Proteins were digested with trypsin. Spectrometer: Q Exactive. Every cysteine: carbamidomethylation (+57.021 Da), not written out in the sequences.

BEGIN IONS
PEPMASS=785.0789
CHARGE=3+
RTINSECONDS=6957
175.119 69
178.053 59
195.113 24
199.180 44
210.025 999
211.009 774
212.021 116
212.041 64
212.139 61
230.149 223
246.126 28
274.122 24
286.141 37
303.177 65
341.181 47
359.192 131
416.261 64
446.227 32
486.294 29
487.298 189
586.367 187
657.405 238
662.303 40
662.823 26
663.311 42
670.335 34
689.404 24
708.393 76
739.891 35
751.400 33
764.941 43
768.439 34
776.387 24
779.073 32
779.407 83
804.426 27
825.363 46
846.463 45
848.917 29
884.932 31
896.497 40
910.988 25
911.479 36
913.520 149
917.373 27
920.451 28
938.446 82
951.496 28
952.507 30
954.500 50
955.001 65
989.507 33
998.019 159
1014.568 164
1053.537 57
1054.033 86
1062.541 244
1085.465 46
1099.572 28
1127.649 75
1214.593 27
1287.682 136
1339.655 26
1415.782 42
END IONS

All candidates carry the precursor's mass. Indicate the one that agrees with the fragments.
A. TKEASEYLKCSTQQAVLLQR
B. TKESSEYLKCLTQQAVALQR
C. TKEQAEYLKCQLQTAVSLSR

(B)
Matched b and y ion counts: 7 for A, 27 for B and 5 for C.

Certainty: 99%
Matched peaks: {"y1": 175.12, "y2": 303.18, "y3": 416.26, "y4": 487.30, "y5": 586.37, "y6": 657.41, "y8": 913.52, "y9": 1014.57, "y10": 1127.65, "y11": 1287.68, "y12": 1415.78, "y12^2+": 708.39, "y13^2+": 764.94, "y14^2+": 846.46, "y15^2+": 910.99, "y16^2+": 954.50, "y17^2+": 998.02, "y18^2+": 1062.54, "y19^3+": 751.40, "b2": 230.15, "b3": 359.19, "b4": 446.23, "b6": 662.30, "b7": 825.36, "b8": 938.45, "b11": 1339.66, "b11^2+": 670.34, "b14^2+": 848.92, "y7-17": 768.44, "y8-17": 896.50, "y17-17^2+": 989.51, "y18-18^2+": 1053.54, "y18-17^2+": 1054.03, "b2-18": 212.14, "b3-18": 341.18, "prec-18^3+": 779.07, "prec-17^3+": 779.41, "internal-CL-28": 246.13, "internal-CL": 274.12, "y16^2+ isotope": 955.00}